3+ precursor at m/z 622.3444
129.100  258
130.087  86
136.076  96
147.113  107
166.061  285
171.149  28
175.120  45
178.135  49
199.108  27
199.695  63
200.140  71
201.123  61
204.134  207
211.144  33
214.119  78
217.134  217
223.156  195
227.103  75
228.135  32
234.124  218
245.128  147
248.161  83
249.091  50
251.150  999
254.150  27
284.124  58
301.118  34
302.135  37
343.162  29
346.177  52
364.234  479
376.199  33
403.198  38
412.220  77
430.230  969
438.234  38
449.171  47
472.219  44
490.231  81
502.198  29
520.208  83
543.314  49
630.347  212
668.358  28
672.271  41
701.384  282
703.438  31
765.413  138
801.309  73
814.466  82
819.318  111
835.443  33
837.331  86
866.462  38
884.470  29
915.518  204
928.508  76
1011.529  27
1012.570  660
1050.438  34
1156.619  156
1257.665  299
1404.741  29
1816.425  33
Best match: IHIPFTGSPPDKVEVTK (secure)
PTMs: none
Molecular formula: C86H137N21O25
Matched intensity: 43%
Measured neutral mass: 1864.011 Da
Order taken from the database: I1-H2, G7-S8, P10-D11, K12-V15
Peak annotations:
129.100  258 <n/a>
130.087  86 <y1-NH3>
136.076  96 <n/a>
147.113  107 <y1>
166.061  285 <n/a>
171.149  28 <n/a>
175.120  45 <n/a>
178.135  49 <n/a>
199.108  27 <n/a>
199.695  63 <n/a>
200.140  71 <n/a>
201.123  61 <n/a>
204.134  207 <n/a>
211.144  33 <n/a>
214.119  78 <n/a>
217.134  217 <n/a>
223.156  195 <a2>
227.103  75 <n/a>
228.135  32 <n/a>
234.124  218 <n/a>
245.128  147 <n/a>
248.161  83 <y2>
249.091  50 <n/a>
251.150  999 <b2>
254.150  27 <n/a>
284.124  58 <n/a>
301.118  34 <n/a>
302.135  37 <n/a>
343.162  29 <internal-TGSP>
346.177  52 <internal-PFT>
364.234  479 <b3>
376.199  33 <n/a>
403.198  38 <internal-PFTG>
412.220  77 <n/a>
430.230  969 <n/a>
438.234  38 <internal-PPDK>
449.171  47 <n/a>
472.219  44 <n/a>
490.231  81 <internal-PFTGS>
502.198  29 <n/a>
520.208  83 <n/a>
543.314  49 <n/a>
630.347  212 <n/a>
668.358  28 <n/a>
672.271  41 <n/a>
701.384  282 <n/a>
703.438  31 <y6>
765.413  138 <n/a>
801.309  73 <n/a>
814.466  82 <n/a>
819.318  111 <n/a>
835.443  33 <b8-H2O>
837.331  86 <n/a>
866.462  38 <n/a>
884.470  29 <n/a>
915.518  204 <y8>
928.508  76 <n/a>
1011.529  27 <n/a>
1012.570  660 <y9>
1050.438  34 <n/a>
1156.619  156 <y11>
1257.665  299 <y12>
1404.741  29 <y13>
1816.425  33 <n/a>

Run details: The sample was sourced from Schistosoma mansoni. Sample conditions: material: esophageal fragment; time: adult, 45 days after mouse infection. Digest: trypsin.